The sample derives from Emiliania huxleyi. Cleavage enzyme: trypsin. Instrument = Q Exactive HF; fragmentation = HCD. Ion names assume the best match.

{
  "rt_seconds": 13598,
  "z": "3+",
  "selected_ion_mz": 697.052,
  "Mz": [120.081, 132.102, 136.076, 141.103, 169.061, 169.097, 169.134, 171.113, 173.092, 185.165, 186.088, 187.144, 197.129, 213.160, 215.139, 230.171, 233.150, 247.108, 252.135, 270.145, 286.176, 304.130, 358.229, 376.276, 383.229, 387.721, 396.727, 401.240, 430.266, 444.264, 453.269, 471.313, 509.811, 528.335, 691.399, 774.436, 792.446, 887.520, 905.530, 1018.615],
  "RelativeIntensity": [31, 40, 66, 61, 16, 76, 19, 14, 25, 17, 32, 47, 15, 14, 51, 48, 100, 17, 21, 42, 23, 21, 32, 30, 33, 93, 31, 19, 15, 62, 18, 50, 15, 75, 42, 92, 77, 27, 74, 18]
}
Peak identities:
y1: 132.102
Y immonium: 136.076
int. PA-28: 141.103
int. PA: 169.097
int. LG: 171.113
int. AT: 173.092
int. IV-28: 185.165
int. AN: 186.088
int. IV: 213.160
y2-18: 215.139
whole tag: 230.171
y2: 233.150
int. PAT-18: 252.135
int. PAT: 270.145
y3-18: 286.176
b2: 358.229
y4-18: 383.229
y4: 401.240
b3: 471.313
b4: 528.335
b5: 691.399
b6-18: 774.436
b6: 792.446
b7-18: 887.520
b7: 905.530
b8: 1018.615
Call: [TMT6plex]-GALGYTIIVAANADEPATL (0.99)
Mods: a TMT 6/10/11-plex tag on the N-terminus; Formula: C91[13C]4H154N21[15N]O30; Theoretical neutral mass: 2088.1306 Da; Share of listed intensity explained: 73%; Cleavages seen: 10 of 18; Organism: Emiliania huxleyi; Termini: one end was not made by the enzyme; Residues the ladder does not order: G1-A2, V9-E15, P16-A17